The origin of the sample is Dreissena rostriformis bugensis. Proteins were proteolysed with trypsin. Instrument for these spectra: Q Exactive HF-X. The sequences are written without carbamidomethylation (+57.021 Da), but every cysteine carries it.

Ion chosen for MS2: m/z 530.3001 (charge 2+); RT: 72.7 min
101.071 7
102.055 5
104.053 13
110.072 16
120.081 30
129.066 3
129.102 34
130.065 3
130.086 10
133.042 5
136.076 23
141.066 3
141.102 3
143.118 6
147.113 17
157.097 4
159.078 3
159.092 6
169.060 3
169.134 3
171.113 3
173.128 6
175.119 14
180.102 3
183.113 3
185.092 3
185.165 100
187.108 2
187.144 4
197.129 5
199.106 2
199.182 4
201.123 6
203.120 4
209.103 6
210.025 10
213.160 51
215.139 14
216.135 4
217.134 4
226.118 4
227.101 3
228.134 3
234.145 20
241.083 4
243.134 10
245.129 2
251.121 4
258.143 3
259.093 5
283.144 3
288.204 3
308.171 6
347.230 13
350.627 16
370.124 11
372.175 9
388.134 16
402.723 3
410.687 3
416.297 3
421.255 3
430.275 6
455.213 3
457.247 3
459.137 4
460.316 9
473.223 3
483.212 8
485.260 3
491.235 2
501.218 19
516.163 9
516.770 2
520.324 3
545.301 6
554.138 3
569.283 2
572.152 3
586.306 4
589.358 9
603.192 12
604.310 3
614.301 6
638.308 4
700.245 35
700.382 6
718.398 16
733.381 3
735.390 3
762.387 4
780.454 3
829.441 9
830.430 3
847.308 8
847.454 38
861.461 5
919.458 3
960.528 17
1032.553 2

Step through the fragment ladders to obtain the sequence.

Charge 2+ and m/z 530.3001 put the neutral mass of the precursor at 1058.586 Da.

y ions: C-terminus first, starting mass water plus a proton (19.018):
y1 147.113: +128.095 = K
y2 234.145: +87.032 = S
y3 347.230: +113.085 = L/I
y4 460.316: +113.086 = L/I
y5 589.358: +129.042 = E
y6 718.398: +129.040 = E
y7 847.454: +129.056 = E
y8 960.528: +113.074 = L/I
MH+ - last y ion: 99.06 = V

The match is the peptide VLEEELISK. Its calculated mass is 1058.586 Da. The ladders do not distinguish L from I.

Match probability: 0.99
What each peak is: [(102.06, "imm E"), (129.10, "y1-18"), (130.09, "y1-17"), (147.11, "y1"), (185.17, "a2"), (213.16, "b2"), (216.14, "y2-18"), (234.15, "y2"), (347.23, "y3"), (370.12, "internal-EEE-18"), (372.18, "internal-LEE"), (388.13, "internal-EEE"), (460.32, "y4"), (485.26, "internal-EELI"), (501.22, "internal-LEEE"), (589.36, "y5"), (700.38, "y6-18"), (718.40, "y6"), (829.44, "y7-18"), (830.43, "y7-17"), (847.45, "y7"), (960.53, "y8")]